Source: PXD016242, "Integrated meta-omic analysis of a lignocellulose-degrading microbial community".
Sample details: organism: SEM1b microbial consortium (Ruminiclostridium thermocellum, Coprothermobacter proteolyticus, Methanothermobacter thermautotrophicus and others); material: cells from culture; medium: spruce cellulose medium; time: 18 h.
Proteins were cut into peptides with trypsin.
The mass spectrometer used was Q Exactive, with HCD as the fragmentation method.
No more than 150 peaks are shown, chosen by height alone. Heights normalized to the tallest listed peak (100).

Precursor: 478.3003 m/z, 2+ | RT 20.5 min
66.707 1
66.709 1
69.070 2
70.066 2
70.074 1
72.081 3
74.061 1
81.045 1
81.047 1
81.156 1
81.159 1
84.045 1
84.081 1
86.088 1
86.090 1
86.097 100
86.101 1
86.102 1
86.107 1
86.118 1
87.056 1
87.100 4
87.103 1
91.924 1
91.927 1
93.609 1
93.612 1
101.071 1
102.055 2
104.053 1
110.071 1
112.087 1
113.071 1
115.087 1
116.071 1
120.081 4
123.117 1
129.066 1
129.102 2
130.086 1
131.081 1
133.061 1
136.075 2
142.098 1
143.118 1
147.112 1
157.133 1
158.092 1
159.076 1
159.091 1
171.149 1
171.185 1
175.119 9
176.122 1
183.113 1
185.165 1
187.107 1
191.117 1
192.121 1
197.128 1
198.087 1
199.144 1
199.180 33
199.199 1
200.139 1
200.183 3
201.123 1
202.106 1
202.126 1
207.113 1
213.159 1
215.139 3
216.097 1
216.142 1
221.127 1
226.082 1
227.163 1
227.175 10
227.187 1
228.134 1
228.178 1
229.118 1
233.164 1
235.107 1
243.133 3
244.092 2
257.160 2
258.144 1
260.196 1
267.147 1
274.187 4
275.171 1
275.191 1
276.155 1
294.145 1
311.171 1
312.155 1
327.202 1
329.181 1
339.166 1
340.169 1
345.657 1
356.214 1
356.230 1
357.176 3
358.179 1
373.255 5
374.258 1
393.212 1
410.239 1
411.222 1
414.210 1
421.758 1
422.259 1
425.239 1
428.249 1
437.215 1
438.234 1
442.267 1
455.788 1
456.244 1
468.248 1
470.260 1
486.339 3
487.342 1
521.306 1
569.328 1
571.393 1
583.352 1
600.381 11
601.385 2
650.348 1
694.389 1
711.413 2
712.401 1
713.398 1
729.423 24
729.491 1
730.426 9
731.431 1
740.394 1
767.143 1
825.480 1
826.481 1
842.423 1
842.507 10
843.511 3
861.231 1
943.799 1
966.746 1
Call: ILENLVVR, high, 99%
Molecular formula: C43H78N12O12 | Calculated monoisotopic mass: 954.5862 Da | Matched intensity: 85% | Source protein: Aspartate--tRNA(Asp/Asn) ligase (aspS, O26328) | Protein positions: 250-257 | Taxon: Methanothermobacter thermautotrophicus | Order taken from the database: none
Assigned peaks:
y1: 175.119
y2: 274.187
y3: 373.255
y4: 486.339
y5: 600.381
y6: 729.423
y7: 842.507
y7^2: 421.758
b2: 227.175
b3: 356.214
b4: 470.260
y1-NH3: 158.092
y2-NH3: 257.160
y3-NH3: 356.230
y6-H2O: 711.413
y6-NH3: 712.401
y7-NH3: 825.480
a2: 199.180
a4: 442.267
int VV-CO: 171.149
int LV-CO: 185.165
int VV: 199.144
int NL-CO: 200.139
int LV: 213.159
int LE-CO: 215.139
int EN-CO: 216.097
int EN-H2O: 226.082
int NL: 228.134
int LE: 243.133
int EN: 244.092
int NLV: 327.202
int LEN-H2O: 339.166
int LEN: 357.176
int ENLV: 456.244
immonium V: 72.081
immonium E-H2O: 84.045
immonium L/I: 86.097
immonium N: 87.056
immonium E: 102.055
immonium R-NH3: 112.087
y1 13C: 176.122
a2 13C: 200.183
int LE-CO 13C: 216.142
b2 13C: 228.178
y2 13C: 275.191
int LEN-H2O 13C: 340.169
int LEN 13C: 358.179
y3 13C: 374.258
y7^2 13C: 422.259
y4 13C: 487.342
y5 13C: 601.385
y6-NH3 13C: 713.398
y6 13C: 730.426
y6 13C2: 731.431
y7 13C: 843.511